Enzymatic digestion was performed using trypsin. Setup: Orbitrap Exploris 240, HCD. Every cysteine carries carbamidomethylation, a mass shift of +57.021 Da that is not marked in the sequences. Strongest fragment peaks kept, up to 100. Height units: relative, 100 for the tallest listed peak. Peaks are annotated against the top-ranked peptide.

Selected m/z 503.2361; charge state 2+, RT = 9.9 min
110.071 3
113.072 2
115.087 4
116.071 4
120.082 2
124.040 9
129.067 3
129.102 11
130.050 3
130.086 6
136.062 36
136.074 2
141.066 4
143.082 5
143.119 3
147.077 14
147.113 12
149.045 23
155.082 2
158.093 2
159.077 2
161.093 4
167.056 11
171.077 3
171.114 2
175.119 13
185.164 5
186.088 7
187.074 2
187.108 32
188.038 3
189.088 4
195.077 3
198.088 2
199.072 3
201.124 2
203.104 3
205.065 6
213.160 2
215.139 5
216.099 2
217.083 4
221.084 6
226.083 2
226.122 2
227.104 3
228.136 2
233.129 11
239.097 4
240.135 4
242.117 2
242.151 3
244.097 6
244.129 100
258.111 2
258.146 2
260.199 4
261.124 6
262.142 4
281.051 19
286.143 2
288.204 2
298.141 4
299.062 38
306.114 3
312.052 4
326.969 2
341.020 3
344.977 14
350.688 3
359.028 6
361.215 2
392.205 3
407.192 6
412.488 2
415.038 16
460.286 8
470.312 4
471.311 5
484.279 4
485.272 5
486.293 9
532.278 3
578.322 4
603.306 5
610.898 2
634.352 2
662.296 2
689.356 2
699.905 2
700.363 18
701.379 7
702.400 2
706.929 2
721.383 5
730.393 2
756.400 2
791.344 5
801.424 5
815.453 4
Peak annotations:
* 141.066 = b2-CH4SO
* 158.093 = y1-NH3
* 175.119 = y1
* 205.065 = b2
* 242.117 = b3-CH4SO
* 306.114 = b3
* 350.688 = y6 2+
* 392.205 = y7-H2O 2+
* 532.278 = y4
* 603.306 = y5
* 700.363 = y6
* 801.424 = y7
Assignment: GM(ox)TPAEVER (prob. 0.90)
Formula: C40H68N12O16S | Calculated mass: 1004.4597 Da | Bonds covered: 5 of 8 | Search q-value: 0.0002 | Observed mass: 1004.458 Da | Order not shown by the fragments: G1-M2, E6-E8